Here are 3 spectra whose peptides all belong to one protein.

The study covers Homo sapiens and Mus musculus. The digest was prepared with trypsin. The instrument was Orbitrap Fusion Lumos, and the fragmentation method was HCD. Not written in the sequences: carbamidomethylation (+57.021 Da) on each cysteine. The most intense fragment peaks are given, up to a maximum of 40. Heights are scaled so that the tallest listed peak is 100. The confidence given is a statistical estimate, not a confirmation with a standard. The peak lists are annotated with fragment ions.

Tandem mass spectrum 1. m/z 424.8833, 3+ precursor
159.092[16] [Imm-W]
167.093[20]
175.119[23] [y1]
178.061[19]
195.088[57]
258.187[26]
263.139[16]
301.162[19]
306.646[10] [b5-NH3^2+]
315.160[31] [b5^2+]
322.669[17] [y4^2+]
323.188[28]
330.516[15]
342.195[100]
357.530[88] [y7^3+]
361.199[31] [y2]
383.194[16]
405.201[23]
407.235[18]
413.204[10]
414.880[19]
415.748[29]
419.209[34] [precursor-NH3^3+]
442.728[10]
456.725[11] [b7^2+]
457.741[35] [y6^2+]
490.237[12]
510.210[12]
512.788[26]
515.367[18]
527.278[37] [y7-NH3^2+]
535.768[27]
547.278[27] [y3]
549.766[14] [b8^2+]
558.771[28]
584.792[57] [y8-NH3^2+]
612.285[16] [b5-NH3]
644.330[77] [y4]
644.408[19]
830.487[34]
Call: SDRNRPWWR, probability 0.99

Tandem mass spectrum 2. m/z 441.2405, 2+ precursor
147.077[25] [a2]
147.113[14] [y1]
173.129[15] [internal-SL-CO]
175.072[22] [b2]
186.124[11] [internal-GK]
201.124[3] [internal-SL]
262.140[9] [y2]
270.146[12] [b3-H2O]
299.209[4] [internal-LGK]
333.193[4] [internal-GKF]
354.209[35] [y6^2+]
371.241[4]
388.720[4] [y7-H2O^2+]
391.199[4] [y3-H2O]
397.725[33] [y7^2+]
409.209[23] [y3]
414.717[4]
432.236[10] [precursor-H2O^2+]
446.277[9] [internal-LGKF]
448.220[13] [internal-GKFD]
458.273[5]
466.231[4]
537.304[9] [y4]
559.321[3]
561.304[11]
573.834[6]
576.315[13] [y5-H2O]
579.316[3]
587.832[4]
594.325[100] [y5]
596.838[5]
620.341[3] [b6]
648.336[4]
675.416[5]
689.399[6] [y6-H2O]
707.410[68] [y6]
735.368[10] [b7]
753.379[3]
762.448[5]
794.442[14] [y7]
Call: SSLGKFDK, probability 0.99

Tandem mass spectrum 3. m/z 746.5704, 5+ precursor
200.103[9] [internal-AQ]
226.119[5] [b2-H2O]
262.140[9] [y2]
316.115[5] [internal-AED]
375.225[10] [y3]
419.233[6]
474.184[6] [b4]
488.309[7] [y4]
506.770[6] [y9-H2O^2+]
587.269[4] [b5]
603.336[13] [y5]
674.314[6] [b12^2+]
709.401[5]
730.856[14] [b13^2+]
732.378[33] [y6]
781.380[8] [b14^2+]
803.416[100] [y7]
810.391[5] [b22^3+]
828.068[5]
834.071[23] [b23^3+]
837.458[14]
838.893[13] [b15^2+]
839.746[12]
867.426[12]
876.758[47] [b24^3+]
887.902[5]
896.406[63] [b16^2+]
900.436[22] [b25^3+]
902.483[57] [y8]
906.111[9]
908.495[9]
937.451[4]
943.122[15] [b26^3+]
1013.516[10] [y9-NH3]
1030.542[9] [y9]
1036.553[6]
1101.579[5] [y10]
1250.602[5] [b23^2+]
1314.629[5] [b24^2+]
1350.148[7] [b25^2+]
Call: DKDDLGPDRFSTLTDDPSPRLSAQAQVAEDILDK, probability 0.98

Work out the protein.
GTPase-activating protein and VPS9 domain-containing protein 1 (GAPVD1, Q14C86, Homo sapiens).

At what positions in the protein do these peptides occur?
SSLGKFDK (365-372), SDRNRPWWR (971-979), DKDDLGPDRFSTLTDDPSPRLSAQAQVAEDILDK (1002-1035).

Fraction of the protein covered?
In residues: 51 of 1478, or 3%.